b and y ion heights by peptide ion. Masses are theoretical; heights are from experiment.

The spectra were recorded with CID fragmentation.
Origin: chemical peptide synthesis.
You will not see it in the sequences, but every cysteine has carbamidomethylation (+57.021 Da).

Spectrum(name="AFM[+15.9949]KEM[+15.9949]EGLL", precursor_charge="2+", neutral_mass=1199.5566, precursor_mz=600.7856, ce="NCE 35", x=np.array([535.24, 578.29, 982.46, 835.42, 491.73, 956.39, 899.36, 565.27, 478.70, 1069.47, 494.24, 770.32, 219.11, 366.15, 385.66, 623.29, 245.19, 431.25, 302.21, 450.19, 707.33, 312.15]), intensity=np.array([100, 16, 15, 14, 10, 10, 9, 8, 7, 7, 6, 6, 5, 5, 4, 4, 3, 3, 2, 2, 2, 1]), label=["b9^2+", "y5", "y8", "y7", "y8^2+", "b8", "b7", "y9^2+", "b8^2+", "b9", "b4", "b6", "b2", "b3", "b6^2+", "b5", "y2", "y4", "y3", "b7^2+", "y6", "b5^2+"])

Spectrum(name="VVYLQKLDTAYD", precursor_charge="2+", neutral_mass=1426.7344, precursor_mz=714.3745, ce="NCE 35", x=np.array([1131.64, 647.86, 297.11, 615.31, 953.46, 1229.60, 959.56, 566.32, 603.35, 825.40, 697.30, 1060.60, 844.53, 362.21, 1066.54, 475.29, 584.22, 469.19, 664.84, 731.45, 533.77, 368.15, 530.81, 413.20, 477.23, 480.28]), intensity=np.array([100, 91, 43, 38, 38, 38, 34, 31, 29, 28, 27, 21, 20, 18, 18, 17, 15, 14, 9, 9, 8, 7, 4, 1, 1, 1]), label=["b10", "b11^2+", "y2", "y10^2+", "y8", "y10", "b8", "b10^2+", "b5", "y7", "y6", "b9", "b7", "b3", "y9", "b4", "y5", "y4", "y11^2+", "b6", "y9^2+", "y3", "b9^2+", "y7^2+", "y8^2+", "b8^2+"])

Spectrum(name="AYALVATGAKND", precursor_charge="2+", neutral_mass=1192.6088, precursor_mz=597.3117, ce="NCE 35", x=np.array([589.33, 530.79, 946.54, 518.30, 676.33, 504.24, 818.44, 605.29, 775.39, 419.23, 473.77, 306.14, 376.18, 690.38, 248.09, 959.52, 888.48, 235.11, 447.22, 561.79, 747.40, 1060.58, 444.74]), intensity=np.array([100, 47, 39, 29, 29, 25, 25, 22, 14, 11, 11, 10, 10, 10, 9, 7, 6, 5, 5, 5, 3, 2, 1]), label=["b6", "b11^2+", "b10", "b5", "y7", "y5", "b9", "y6", "y8", "b4", "b10^2+", "b3", "y3", "b7", "y2", "y10", "y9", "b2", "y4", "y11^2+", "b8", "b11", "y9^2+"])

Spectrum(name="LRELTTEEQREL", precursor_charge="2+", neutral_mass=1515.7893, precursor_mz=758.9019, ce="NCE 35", x=np.array([702.36, 545.30, 972.50, 628.83, 843.46, 693.35, 1247.61, 674.35, 1118.57, 1005.48, 904.44, 270.19, 512.32, 803.39, 714.41, 399.24, 613.37, 1100.56, 417.25, 357.71, 422.23, 550.78, 559.79]), intensity=np.array([100, 44, 44, 30, 30, 23, 20, 18, 16, 14, 11, 8, 7, 7, 6, 4, 4, 4, 3, 2, 2, 2, 1]), label=["y11^2+", "y4", "b8", "b10^2+", "b7", "b11^2+", "y10", "y5", "y9", "y8", "y7", "b2", "b4", "y6", "b6", "b3", "b5", "b9", "y3", "b6^2+", "b7^2+", "b9^2+", "y9^2+"])

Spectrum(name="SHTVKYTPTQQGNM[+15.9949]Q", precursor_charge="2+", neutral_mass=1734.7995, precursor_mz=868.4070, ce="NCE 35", x=np.array([919.39, 817.42, 795.37, 1143.58, 1271.64, 716.37, 1020.44, 721.85, 756.36, 593.23, 721.29, 1311.60, 1511.72, 824.89, 1015.52, 408.15, 465.18, 1183.50, 1410.67, 1442.70, 553.31, 294.11, 326.15, 425.21, 822.34, 664.83, 1328.66, 508.26, 656.30, 914.47]), intensity=np.array([100, 79, 52, 24, 24, 20, 20, 16, 13, 12, 11, 8, 8, 7, 7, 6, 6, 6, 6, 6, 5, 4, 4, 4, 4, 3, 3, 2, 2, 2]), label=["y8", "b7", "b14^2+", "b10", "b11", "b6", "y9", "b13^2+", "y13^2+", "y5", "y6", "y11", "y13", "y14^2+", "b9", "y3", "y4", "y10", "y12", "b13", "b5", "y2", "b3", "b4", "y7", "b12^2+", "b12", "b9^2+", "y11^2+", "b8"])

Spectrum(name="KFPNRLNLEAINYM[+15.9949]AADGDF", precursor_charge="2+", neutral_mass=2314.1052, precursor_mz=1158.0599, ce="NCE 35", x=np.array([989.50, 1296.74, 1075.52, 1020.48, 1112.62, 1410.79, 1573.85, 931.98, 983.58, 1094.01, 1183.66, 905.33, 1019.38, 870.49, 742.27, 896.46, 595.24, 860.95, 1445.63, 1720.88, 756.45, 1132.46, 1203.50, 524.20, 643.37, 787.43, 914.93, 1018.01, 1332.54]), intensity=np.array([100, 55, 52, 35, 32, 18, 17, 15, 15, 15, 15, 13, 13, 10, 8, 8, 7, 7, 7, 7, 5, 5, 5, 3, 3, 3, 3, 3, 3]), label=["b17^2+", "b11", "b19^2+", "y18^2+", "b9", "b12", "b13", "b16^2+", "b8", "y19^2+", "b10", "y8", "y9", "b7", "y7", "b15^2+", "y6", "b14^2+", "y13", "b14", "b6", "y10", "y11", "y5", "b5", "b13^2+", "y16^2+", "b18^2+", "y12"])